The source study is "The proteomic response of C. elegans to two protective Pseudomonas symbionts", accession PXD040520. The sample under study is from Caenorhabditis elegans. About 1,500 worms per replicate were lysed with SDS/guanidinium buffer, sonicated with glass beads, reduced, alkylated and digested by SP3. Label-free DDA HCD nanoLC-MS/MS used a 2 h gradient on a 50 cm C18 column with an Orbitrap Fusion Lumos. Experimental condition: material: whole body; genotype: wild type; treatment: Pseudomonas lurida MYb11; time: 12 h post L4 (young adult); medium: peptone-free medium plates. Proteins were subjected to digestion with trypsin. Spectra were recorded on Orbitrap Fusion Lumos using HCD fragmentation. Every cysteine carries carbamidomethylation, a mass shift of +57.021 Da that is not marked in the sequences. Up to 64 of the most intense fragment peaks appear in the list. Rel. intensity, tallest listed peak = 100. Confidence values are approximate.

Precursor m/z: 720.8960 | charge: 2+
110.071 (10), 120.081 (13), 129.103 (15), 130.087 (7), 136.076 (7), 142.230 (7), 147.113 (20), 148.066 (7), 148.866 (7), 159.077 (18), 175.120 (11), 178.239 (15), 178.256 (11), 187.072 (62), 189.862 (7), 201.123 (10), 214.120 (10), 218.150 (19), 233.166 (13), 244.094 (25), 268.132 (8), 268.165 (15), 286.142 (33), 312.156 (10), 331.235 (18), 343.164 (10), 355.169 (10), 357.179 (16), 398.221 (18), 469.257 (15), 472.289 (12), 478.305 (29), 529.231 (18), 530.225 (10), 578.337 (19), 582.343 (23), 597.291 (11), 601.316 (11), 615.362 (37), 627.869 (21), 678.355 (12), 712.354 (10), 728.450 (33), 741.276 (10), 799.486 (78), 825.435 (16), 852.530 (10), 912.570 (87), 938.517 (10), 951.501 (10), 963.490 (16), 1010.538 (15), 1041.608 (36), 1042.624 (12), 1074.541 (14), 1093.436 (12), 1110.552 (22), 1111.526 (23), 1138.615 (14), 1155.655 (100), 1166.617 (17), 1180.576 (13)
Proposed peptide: DAVNELALHFLAK, 0.99
Formula: C66H105N17O19
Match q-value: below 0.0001
Protein match: T-complex protein 1 subunit delta (cct-4, P47208)
Protein's organism: Caenorhabditis elegans
Precursor neutral mass: 1439.777 Da
Peak labels:
110.071 10 imm H
120.081 13 imm F
129.103 15 y1-H2O
130.087 7 y1-NH3
136.076 7 ?
142.230 7 ?
147.113 20 y1
148.066 7 ?
148.866 7 ?
159.077 18 a2
175.120 11 ?
178.239 15 ?
178.256 11 ?
187.072 62 b2
189.862 7 ?
201.123 10 y2-NH3
214.120 10 int(VN)
218.150 19 y2
233.166 13 ?
244.094 25 int(NE)
268.132 8 b3-H2O
268.165 15 ?
286.142 33 b3
312.156 10 ?
331.235 18 y3
343.164 10 int(VNE)
355.169 10 ?
357.179 16 int(NEL)
398.221 18 int(LHF)
469.257 15 int(ALHF)
472.289 12 ?
478.305 29 y4
529.231 18 b5
530.225 10 ?
578.337 19 y10++
582.343 23 ?
597.291 11 ?
601.316 11 ?
615.362 37 y5
627.869 21 y11++
678.355 12 ?
712.354 10 ?
728.450 33 y6
741.276 10 ?
799.486 78 y7
825.435 16 ?
852.530 10 ?
912.570 87 y8
938.517 10 ?
951.501 10 ?
963.490 16 b9
1010.538 15 ?
1041.608 36 y9
1042.624 12 ?
1074.541 14 ?
1093.436 12 ?
1110.552 22 b10
1111.526 23 ?
1138.615 14 y10-NH3
1155.655 100 y10
1166.617 17 ?
1180.576 13 ?